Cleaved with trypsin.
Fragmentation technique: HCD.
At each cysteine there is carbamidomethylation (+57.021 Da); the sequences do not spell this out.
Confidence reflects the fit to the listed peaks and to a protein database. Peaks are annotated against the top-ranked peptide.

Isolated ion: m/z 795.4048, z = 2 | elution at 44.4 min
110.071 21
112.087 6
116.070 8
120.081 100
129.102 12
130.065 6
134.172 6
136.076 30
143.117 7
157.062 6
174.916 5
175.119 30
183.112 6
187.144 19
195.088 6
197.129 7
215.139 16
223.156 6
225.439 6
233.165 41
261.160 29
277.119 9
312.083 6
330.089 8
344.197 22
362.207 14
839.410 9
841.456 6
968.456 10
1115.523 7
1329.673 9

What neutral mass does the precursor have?
The m/z less the proton mass (1.00728), all multiplied by 2, is 1588.795 Da.

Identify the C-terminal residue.
Arginine [R].

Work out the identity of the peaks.
* 110.071 = imm(H)
* 112.087 = imm(R-NH3)
* 120.081 = imm(F)
* 175.119 = y1
* 187.144 = int(LT-CO)
* 195.088 = int(GH)
* 197.129 = int(LT-H2O)
* 215.139 = int(LT)
* 233.165 = a2
* 261.160 = b2
* 277.119 = int(FE)
* 344.197 = b3-H2O
* 362.207 = b3
* 839.410 = y7
* 968.456 = y8
* 1115.523 = y9

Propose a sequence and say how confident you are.
1) FLTLFENENGHIR: 99%

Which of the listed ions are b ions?
b2 and b3.